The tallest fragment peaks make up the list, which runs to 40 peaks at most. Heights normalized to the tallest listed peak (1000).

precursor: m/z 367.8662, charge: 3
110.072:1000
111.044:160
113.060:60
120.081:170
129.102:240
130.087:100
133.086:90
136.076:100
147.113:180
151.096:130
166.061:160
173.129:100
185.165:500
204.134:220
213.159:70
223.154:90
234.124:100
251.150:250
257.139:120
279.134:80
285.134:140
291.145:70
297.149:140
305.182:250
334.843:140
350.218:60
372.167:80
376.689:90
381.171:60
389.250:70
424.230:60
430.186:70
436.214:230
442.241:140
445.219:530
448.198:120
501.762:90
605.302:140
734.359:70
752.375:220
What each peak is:
- 147.113: y1
- 204.134: y2
- 305.182: y3
- 442.241: y4
- 605.302: y5
- 752.375: y6
- 376.689: y6(2+)
- 445.219: y7(2+)
- 297.149: y7(3+)
- 501.762: y8(2+)
- 334.843: y8(3+)
- 213.159: b2
- 350.218: b3
- 129.102: y1-H2O
- 130.087: y1-NH3
- 424.230: y4-H2O
- 734.359: y6-H2O
- 436.214: y7-H2O(2+)
- 185.165: a2
- 223.154: internal LH-CO
- 251.150: internal LH
- 257.139: internal HF-CO
- 285.134: internal HF
- 448.198: internal HFY
- 110.072: imm H
- 120.081: imm F
- 136.076: imm Y
Candidate: VLHFYHTGK
Estimated probability: 0.99
Modifications: none; Error: +0.1 ppm; Intensity explained: 82%; Bonds covered: 8 of 8; From protein: Delayed-rectifier potassium channel regulatory subunit KCNS2 (Kcns2, O35174); Protein positions: 81-89; Taxon: Mus musculus; Observed mass: 1100.577 Da; Specificity: one end was not made by the enzyme; Order taken from the database: none

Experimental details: Sampled organism(s): Mus musculus. Experimental condition: material: brain. Peptides were generated by digestion with trypsin. Mass spectrometer used: Q Exactive.